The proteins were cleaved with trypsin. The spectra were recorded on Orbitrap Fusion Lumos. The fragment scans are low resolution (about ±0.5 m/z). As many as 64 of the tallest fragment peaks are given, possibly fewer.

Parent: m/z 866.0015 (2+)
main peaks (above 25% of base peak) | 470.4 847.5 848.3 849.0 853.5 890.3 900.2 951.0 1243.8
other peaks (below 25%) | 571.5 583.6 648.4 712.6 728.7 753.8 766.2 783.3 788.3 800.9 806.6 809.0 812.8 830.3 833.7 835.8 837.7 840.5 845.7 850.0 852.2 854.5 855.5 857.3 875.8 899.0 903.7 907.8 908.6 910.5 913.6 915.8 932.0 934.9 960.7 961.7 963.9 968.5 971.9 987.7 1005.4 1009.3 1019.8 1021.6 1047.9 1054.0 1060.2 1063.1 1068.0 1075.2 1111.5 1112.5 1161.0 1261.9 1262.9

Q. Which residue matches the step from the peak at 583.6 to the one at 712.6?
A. A difference of 129.0 is observed; it matches glutamate (E), residue mass 129.0.

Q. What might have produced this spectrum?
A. SLLQELSTFELPLLK [confident, 99%]

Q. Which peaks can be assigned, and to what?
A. 470.4 y4, 583.6 y5, 712.6 y6, 960.7 y8, 1047.9 y9, 1161.0 y10, 766.2 y13²⁺, 571.5 b5, 1019.8 b9, 1261.9 b11, 855.5 b8-NH3, 1243.8 b11-H2O, 857.3 precursor-H2O²⁺, 1262.9 b11 isotope

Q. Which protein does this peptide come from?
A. THO complex subunit 7 (SELMODRAFT_438744, D8QZ36), residues 86 to 100 (shared; other genes: 1).

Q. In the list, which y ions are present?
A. y4, y5, y6, y8, y9, y10 and y13.